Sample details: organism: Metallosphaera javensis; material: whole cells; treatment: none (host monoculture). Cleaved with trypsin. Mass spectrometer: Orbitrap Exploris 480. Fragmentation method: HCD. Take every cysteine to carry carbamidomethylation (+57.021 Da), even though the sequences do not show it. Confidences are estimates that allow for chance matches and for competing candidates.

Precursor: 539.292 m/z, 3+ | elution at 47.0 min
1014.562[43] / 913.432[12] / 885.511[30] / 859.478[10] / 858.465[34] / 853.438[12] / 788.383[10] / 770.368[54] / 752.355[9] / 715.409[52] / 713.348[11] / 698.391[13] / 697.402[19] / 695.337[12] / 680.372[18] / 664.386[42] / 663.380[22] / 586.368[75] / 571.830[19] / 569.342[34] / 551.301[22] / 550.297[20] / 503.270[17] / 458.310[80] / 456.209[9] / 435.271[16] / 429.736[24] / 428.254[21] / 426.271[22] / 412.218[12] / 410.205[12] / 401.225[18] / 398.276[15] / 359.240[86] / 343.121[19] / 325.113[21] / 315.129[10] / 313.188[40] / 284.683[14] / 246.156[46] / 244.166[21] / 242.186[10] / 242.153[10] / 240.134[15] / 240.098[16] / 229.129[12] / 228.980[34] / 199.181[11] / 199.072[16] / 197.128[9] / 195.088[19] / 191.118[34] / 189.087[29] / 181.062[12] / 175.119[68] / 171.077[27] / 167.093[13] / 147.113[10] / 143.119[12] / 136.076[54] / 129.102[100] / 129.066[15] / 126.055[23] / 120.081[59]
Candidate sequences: no peptide assigned
Neutral mass: 1614.854 Da